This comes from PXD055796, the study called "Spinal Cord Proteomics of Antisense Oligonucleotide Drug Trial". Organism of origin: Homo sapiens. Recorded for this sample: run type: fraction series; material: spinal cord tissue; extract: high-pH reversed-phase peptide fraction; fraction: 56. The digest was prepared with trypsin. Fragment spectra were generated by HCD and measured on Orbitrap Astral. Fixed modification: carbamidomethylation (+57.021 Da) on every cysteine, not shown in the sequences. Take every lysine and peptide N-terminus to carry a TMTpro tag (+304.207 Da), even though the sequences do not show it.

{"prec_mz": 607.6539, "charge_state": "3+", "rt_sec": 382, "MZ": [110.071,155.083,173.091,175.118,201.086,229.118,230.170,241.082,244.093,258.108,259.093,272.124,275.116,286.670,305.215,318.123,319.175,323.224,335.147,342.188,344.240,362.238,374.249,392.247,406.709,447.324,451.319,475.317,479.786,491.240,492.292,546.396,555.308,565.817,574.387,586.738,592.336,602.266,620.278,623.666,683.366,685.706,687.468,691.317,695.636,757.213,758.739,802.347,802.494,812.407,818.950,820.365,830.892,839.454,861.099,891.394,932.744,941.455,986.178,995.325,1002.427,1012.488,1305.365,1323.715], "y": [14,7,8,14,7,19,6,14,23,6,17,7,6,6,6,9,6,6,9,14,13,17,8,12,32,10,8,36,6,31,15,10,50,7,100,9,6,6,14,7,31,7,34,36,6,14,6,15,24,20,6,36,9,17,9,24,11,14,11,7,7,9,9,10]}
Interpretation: GLVLDQAEAEGVCR
Estimated confidence: 99%
Molecular formula: C70[13C]7H130N20[15N]2O26S
Theoretical neutral mass: 1819.9423 Da
Error: -1.3 ppm
Explained intensity: 52%
Bond coverage: 12 of 13
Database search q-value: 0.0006
Protein match: Calcyphosin (CAPS, Q13938)
Residues: 140-153
Taxon: Homo sapiens
Neutral mass: 1819.940 Da
Specificity: one end was not made by the enzyme
Ion assignments: int AE-CO 173.091 | y1 175.118 | int AE 201.086 | int LD 229.118 | int DQ 244.093 | int AEG 258.108 | int AEA 272.124 | whole tag 305.215 | y2-NH3 318.123 | y2 335.147 | b1 362.238 | a2 447.324 | b2 475.317 | y4 491.240 | a3 546.396 | b3 574.387 | y5-H2O 602.266 | y5 620.278 | b4 687.468 | y6 691.317 | y7-H2O 802.347 | b5 802.494 | y7 820.365 | y8 891.394 | y9-NH3 1002.427